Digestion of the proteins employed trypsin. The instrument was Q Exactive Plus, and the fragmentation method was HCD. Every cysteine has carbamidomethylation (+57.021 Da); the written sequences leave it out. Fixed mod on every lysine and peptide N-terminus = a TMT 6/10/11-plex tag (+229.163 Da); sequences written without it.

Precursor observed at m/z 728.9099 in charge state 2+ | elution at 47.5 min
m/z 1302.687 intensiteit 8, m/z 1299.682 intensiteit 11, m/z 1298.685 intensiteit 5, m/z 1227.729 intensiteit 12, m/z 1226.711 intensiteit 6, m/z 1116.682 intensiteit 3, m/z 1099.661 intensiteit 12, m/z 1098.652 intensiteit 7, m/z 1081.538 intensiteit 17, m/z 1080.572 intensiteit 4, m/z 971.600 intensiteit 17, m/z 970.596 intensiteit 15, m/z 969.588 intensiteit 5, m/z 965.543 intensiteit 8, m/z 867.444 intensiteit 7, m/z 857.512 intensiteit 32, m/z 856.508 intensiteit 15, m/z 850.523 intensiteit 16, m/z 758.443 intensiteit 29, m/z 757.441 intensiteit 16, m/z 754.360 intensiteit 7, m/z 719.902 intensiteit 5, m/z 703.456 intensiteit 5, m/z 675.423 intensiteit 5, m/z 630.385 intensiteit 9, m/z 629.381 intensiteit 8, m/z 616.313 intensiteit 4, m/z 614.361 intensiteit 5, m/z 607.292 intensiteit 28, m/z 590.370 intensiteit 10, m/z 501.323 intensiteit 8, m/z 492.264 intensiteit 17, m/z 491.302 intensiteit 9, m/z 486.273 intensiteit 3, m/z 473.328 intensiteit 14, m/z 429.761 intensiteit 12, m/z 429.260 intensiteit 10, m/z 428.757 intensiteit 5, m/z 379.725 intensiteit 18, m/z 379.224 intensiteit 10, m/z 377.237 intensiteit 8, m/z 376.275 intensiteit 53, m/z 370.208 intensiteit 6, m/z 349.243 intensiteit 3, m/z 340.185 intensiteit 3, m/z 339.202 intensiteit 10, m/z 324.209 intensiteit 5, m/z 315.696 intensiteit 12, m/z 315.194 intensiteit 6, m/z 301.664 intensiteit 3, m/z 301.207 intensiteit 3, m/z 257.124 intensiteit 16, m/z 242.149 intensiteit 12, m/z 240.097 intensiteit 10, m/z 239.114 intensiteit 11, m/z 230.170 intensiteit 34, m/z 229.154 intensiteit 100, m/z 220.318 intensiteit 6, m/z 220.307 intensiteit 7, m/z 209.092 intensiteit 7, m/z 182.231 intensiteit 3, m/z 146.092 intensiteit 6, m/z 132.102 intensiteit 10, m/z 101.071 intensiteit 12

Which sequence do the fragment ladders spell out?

With m/z 728.9099 and charge 2+, the precursor has a neutral mass of 1455.805 Da.

The y ladder begins at 19.018 (water plus a proton) and is read from the C-terminus:
y1 376.275: +357.257 = K(+229.16)
y2 491.302: +115.027 = D
y3 590.370: +99.068 = V
y4 703.456: +113.086 = L/I
y5 850.523: +147.067 = F
y6 965.543: +115.020 = D
y7 1080.572: +115.029 = maybe D
Intact peptide (MH+) less the final y ion: 376.24 = F with the terminal +229.16

Take a proton (1.007) as the start and read the b series from the N-terminus:
b1 377.237: +376.230 = F with the terminal +229.16
b2 492.264: +115.027 = maybe D
b3 607.292: +115.028 = D
b4 754.360: +147.068 = F
b5 867.444: +113.084 = L/I
b7 1081.538: +214.094 = maybe D + V; order not shown
From the last b ion to the whole peptide (MH+ - H2O): 357.26 = K(+229.16)

Together the steps give F{115.027}DFLVDK, with each open stretch written as its mass. Leu and Ile weigh the same, so both are written L.

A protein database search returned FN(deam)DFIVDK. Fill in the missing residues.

N(deam) weighs 115.027, for the gap of 115.027.
Calculated mass 1455.802 Da; observed 1455.805 Da.

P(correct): 99%
Marked peaks: 376.275: y1, 230.170: intact tag, 607.292: b3, 492.264: b2, 1081.538: b7, 850.523: y5, 590.370: y3, 491.302: y2, 377.237: b1, 965.543: y6, 867.444: b5, 754.360: b4, 703.456: y4, 719.902: precursor-H2O²⁺, 1080.572: y7, 349.243: a1